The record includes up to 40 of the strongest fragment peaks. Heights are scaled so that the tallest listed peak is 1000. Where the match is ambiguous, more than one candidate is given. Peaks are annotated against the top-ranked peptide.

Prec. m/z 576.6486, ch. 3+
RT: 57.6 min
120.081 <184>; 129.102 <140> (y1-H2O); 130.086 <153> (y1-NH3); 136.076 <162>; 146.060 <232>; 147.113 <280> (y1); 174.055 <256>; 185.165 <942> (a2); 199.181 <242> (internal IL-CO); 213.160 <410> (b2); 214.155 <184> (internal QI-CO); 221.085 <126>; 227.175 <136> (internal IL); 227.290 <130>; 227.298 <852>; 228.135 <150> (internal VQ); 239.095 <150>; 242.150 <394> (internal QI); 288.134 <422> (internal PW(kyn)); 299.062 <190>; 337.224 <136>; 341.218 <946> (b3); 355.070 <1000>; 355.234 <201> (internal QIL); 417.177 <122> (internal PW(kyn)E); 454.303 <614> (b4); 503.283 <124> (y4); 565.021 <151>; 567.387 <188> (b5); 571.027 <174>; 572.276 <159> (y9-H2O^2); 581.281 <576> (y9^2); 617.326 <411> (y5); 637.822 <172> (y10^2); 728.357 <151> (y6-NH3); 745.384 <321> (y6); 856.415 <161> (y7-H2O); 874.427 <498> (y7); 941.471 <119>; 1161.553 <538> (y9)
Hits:
1. IVQILPW(kyn)EQNEQVK, 90%
Formula: C78H126N20O24; Theoretical neutral mass: 1726.9254 Da; Cleavages seen: 9 of 13; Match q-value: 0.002

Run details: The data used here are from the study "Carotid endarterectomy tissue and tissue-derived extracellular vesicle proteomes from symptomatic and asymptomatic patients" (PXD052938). Species sampled: Homo sapiens. Cleaved with trypsin. Spectra were recorded on Orbitrap Exploris 480 using HCD fragmentation.